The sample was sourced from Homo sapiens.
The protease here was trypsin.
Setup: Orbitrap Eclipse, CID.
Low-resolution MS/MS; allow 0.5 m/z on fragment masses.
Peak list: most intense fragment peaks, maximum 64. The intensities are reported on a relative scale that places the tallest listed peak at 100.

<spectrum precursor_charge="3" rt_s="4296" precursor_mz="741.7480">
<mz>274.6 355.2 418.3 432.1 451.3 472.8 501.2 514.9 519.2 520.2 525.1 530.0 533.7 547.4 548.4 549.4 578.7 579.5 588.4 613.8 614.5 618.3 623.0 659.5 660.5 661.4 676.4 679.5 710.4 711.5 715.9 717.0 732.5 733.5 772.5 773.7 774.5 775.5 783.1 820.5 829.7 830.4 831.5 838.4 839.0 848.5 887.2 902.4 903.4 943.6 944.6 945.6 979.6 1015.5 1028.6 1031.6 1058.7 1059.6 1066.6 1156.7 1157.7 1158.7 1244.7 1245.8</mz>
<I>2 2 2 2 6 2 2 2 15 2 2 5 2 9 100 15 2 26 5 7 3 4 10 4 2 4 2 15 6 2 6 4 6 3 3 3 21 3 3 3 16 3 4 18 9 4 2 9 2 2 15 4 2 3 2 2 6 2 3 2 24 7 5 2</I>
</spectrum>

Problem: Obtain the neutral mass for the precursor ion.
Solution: M = (m/z − 1.00728) × 3 = 2222.222 Da.

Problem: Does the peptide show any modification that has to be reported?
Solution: Yes, it carries a TMTpro tag on the N-terminus and a TMTpro tag on K15.

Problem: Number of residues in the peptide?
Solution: Residue count: 15.

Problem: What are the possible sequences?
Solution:
  (+304.21)-LNEIGLNVSMDGQPK(+304.21) (99%)

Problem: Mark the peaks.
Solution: 451.3 is y1, 548.4 is y2, 848.5 is y5, 1066.6 is y7, 418.3 is b1, 661.4 is b3, 774.5 is b4, 944.6 is b6, 1058.7 is b7, 530.0 is b7++, 1157.7 is b8, 579.5 is b8++, 1244.7 is b9, 623.0 is b9++, 838.4 is b13++, 659.5 is y3-NH3, 679.5 is b10-H2O++, 829.7 is b13-H2O++, 549.4 is y2 iso1, 660.5 is y3-NH3 iso1, 775.5 is b4 iso1, 945.6 is b6 iso1, 1059.6 is b7 iso1, 1158.7 is b8 iso1, 1245.8 is b9 iso1

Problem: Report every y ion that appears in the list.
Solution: y1, y2, y5 and y7.

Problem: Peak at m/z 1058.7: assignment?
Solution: The peak at m/z 1058.7 is assigned to b7, which represents the first 7 residues (LNEIGLN), charge 1+.

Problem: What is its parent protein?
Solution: Isoform 3 of Microtubule-associated protein 4 (MAP4, P27816-3), residues 48 to 62.

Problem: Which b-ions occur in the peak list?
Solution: b1, b3, b4, b6, b7, b8, b9 and b13.